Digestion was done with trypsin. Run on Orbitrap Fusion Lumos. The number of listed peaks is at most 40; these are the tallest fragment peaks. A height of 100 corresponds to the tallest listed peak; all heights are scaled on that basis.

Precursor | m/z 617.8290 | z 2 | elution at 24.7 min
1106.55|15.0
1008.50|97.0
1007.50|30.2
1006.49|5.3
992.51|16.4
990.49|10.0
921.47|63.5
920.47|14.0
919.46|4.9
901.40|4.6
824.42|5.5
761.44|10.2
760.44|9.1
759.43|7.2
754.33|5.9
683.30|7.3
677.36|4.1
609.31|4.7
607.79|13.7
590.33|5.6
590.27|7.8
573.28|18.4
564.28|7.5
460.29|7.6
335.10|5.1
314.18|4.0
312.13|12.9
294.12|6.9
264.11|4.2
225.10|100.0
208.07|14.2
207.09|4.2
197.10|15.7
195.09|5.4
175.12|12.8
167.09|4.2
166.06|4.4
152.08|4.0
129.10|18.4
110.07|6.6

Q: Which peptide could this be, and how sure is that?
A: KNAPFSTNISR
Match probability: 99%

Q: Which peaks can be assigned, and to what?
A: y1 = 175.12, y5 = 590.33, y6 = 677.36, y7 = 824.42, y8 = 921.47, y9 = 992.51, y10 = 1106.55, b3 = 314.18, precursor-NH3^2 = 609.31